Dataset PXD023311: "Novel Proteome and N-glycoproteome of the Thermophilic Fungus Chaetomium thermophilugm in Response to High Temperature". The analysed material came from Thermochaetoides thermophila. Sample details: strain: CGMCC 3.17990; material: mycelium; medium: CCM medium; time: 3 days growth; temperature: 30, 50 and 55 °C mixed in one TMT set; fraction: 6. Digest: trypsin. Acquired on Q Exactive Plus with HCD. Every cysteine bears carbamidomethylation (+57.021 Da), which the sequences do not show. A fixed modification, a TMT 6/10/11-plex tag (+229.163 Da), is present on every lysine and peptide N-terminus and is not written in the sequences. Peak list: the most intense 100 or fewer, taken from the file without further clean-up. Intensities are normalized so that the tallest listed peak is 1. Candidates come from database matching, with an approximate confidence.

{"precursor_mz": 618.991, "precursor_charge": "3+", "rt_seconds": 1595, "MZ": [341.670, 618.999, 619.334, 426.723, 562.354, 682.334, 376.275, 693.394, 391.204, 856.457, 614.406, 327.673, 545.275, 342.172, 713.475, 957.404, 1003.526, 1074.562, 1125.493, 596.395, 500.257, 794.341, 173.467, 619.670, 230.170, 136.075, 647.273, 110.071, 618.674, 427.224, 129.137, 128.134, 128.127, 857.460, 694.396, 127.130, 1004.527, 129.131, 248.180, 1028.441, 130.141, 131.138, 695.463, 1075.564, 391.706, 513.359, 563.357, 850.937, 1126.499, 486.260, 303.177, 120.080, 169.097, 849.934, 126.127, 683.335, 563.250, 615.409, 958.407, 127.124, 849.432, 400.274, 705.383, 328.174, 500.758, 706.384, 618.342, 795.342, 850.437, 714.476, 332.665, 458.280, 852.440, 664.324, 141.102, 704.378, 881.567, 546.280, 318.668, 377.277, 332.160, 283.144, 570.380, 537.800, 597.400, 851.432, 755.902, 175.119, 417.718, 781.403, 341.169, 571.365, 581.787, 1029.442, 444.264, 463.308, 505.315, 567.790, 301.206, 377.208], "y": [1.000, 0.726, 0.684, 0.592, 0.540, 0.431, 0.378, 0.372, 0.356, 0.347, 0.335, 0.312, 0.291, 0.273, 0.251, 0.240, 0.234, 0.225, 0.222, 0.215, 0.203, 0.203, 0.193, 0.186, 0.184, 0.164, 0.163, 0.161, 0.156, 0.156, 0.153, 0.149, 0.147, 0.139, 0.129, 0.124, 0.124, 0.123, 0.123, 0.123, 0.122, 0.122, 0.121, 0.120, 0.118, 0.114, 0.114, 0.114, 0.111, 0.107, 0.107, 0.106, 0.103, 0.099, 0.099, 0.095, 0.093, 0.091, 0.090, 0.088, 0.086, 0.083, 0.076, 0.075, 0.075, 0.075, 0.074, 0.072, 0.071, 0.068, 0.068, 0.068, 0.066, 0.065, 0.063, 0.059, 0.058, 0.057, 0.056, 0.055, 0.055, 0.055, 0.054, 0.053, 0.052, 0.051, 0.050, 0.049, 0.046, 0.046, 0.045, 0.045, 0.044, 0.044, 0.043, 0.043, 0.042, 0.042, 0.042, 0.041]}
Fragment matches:
y_1 +K 376.275
y_2 +W 562.354
y_3 +M 693.394
y_4 +Y 856.457
y_5 +F 1003.526
y_6 +A 1074.562
b_1 +A 301.206
b_3 +EN(deam) 545.275
b_4 +H 682.334
b_4 2+ 341.670
b_5 +V 781.403
b_5 2+ 391.204
b_6 +A 852.440
b_6 2+ 426.723
b_7 2+ +F 500.257
b_8 2+ +Y 581.787
b_4-H2O 664.324
b_4-H2O 2+ 332.665
b_6-H2O 2+ 417.718
Imm-H 110.071
Imm-F 120.080
Imm-Y 136.075
cleaved tag 230.170
reporter 126.127
reporter 127.124
reporter 127.130
reporter 128.127
reporter 128.134
reporter 129.131
reporter 129.137
reporter 130.141
reporter 131.138
b_4 2+ M+1 342.172
y_1 M+1 377.277
b_5 2+ M+1 391.706
b_6 2+ M+1 427.224
b_7 2+ M+1 500.758
b_3 M+1 546.280
y_2 M+1 563.357
b_4 M+1 683.335
y_3 M+1 694.396
y_4 M+1 857.460
y_5 M+1 1004.527
y_6 M+1 1075.564
Rank 1: AEN(deam)HVAFYMWK (0.99)
Chemical formula: C82[13C]8H129N17[15N]2O21S
Matched intensity: 55%
Bond coverage: 9 of 10
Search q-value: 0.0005
Organism: Chaetomium thermophilum
Residues whose order the peaks leave open: E2-N3